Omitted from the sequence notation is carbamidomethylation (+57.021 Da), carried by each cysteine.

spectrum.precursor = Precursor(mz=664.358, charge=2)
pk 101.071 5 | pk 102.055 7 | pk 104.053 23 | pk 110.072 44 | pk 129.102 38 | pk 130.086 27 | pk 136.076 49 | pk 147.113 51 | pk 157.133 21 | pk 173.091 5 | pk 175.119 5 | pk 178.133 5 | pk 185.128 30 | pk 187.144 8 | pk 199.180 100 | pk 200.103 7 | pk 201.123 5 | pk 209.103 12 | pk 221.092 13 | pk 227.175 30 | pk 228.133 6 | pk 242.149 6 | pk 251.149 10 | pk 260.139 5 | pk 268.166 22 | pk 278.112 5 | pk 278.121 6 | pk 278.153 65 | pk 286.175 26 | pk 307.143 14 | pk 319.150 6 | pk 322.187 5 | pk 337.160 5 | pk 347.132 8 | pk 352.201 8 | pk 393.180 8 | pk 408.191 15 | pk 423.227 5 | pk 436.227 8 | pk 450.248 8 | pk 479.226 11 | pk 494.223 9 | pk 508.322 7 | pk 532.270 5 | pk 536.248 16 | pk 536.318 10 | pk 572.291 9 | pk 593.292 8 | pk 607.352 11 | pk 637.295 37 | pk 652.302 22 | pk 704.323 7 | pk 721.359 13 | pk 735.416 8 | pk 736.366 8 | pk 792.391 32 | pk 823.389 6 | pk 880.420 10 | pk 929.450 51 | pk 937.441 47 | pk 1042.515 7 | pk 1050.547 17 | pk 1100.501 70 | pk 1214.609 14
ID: IATLHAQVTDMK
Reliability: 0.99
Next best: -
Modified residues: none | Elemental formula: C57H98N16O18S | Calculated mass: 1326.6966 Da | Matched intensity: 55% | Bonds covered: 11 of 11 | Organism: Rattus norvegicus | Neutral mass: 1326.701 Da | Specificity: one end was not made by the enzyme | Order taken from the database: none
Marked peaks: 278.153 y2 | 929.450 y8 | 147.113 y1 | 110.072 immonium H | 129.102 y1-H2O | 792.391 y7 | 185.128 b2 | 130.086 y1-NH3 | 286.175 b3 | 104.053 immonium M | 268.166 b3-H2O | 157.133 a2 | 1050.547 b10 | 1214.609 y11 | 721.359 y6 | 209.103 internal HA | 607.352 b6 | 251.149 internal LH | 536.318 b5 | 572.291 y10++ | 494.223 y4 | 735.416 b7 | 593.292 y5 | 450.248 internal LHAQ | 393.180 y3 | 436.227 internal HAQV | 200.103 internal AQ | 508.322 a5 | 1042.515 y9 | 704.323 y6-NH3 | 228.133 internal QV | 201.123 internal VT | 101.071 immonium Q | 173.091 internal AT | 322.187 internal LHA | 337.160 internal HAQ

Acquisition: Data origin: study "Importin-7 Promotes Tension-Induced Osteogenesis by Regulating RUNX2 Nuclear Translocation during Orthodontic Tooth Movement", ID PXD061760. The sample under study is from Rattus norvegicus. Sample details: material: bone marrow mesenchymal stem cells (lysate); pull-down: IgG control; extract: immunoprecipitate. Digestion was done with trypsin. The mass spectrometer used for acquisition was Q Exactive. Charge deconvolution was applied to those fragments whose charge was readable.